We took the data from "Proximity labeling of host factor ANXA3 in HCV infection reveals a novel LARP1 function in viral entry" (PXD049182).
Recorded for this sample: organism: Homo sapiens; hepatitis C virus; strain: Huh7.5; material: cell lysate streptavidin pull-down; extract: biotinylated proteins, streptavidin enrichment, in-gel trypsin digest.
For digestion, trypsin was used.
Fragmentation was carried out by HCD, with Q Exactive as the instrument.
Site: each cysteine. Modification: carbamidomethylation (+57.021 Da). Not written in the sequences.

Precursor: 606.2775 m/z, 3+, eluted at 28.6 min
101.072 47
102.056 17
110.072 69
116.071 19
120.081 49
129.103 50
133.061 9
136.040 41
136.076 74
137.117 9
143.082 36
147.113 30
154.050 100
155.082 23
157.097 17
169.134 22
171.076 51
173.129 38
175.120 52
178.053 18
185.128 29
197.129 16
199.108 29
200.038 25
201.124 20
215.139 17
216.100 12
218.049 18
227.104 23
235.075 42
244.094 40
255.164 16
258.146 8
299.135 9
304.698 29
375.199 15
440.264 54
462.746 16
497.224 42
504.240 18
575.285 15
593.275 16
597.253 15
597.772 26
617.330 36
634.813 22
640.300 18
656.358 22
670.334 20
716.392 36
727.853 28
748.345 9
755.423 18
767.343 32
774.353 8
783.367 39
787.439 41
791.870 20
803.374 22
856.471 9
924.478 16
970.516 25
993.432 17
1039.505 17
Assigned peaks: 175.120 (y(1) +R) | 375.199 (y(3) +AE) | 504.240 (y(4) +E) | 617.330 (y(5) +L) | 716.392 (y(6) +V) | 787.439 (y(7) +A) | 924.478 (y(8) +H) | 462.746 (y(8) 2+) | 1039.505 (y(9) +D) | 634.813 (y(11) 2+ +TQ) | 670.334 (y(12) 2+ +A) | 727.853 (y(13) 2+ +D) | 791.870 (y(14) 2+ +Q) | 235.075 (b(2) +SM[Oxidation]) | 575.285 (y(10)-H2O 2+) | 783.367 (y(14)-NH3 2+) | 171.076 (b(2)-CH4SO) | 299.135 (b(3)-CH4SO) | 101.072 (imm. Q) | 102.056 (imm. E) | 110.072 (imm. H)
Hits:
#1 SM[Oxidation]QDATQDHAVLEAER (confidence 0.99)
Modified residues: oxidation on M2; Mass error: +2.7 ppm; From protein: Cingulin (CGN, Q9P2M7)